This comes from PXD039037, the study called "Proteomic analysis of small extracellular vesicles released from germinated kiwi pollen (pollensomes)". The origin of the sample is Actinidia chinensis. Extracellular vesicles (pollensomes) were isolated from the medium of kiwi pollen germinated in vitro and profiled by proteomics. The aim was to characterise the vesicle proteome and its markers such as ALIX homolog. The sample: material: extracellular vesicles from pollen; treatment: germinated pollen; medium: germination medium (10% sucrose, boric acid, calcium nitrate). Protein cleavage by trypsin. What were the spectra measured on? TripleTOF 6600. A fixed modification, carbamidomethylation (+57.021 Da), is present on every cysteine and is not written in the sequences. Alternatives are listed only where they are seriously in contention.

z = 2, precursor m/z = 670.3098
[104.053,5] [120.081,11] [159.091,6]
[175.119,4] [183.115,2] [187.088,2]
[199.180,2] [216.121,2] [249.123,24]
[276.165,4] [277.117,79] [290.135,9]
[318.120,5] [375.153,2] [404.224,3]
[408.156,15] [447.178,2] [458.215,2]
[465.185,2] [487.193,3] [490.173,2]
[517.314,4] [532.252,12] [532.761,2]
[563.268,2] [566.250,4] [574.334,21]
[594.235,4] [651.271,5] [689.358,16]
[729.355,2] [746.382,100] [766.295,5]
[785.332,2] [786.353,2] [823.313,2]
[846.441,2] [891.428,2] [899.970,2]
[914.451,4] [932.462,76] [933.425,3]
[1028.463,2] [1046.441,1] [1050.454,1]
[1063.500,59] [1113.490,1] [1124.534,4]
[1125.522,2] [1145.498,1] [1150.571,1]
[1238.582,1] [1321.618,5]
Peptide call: FEMWGDGLQTR
Confidence: high
Elemental formula: C59H86N16O18S
Monoisotopic mass: 1338.6027 Da
Precursor error: +1.8 ppm
Matched intensity: 87%
Cleavages seen: 9 of 10
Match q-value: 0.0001
Assigned peaks:
104.053	Imm-M
120.081	Imm-F
159.091	Imm-W
175.119	y1
249.123	a2
276.165	y2
277.117	b2
404.224	y3
408.156	b3
458.215	y8-NH3^2+
490.173	int. MWGD
517.314	y4
532.252	y9^2+
574.334	y5
594.235	b4
651.271	b5
689.358	y6
729.355	y7-NH3
746.382	y7
766.295	b6
823.313	b7
914.451	y8-H2O
932.462	y8
1046.441	b9-H2O
1063.500	y9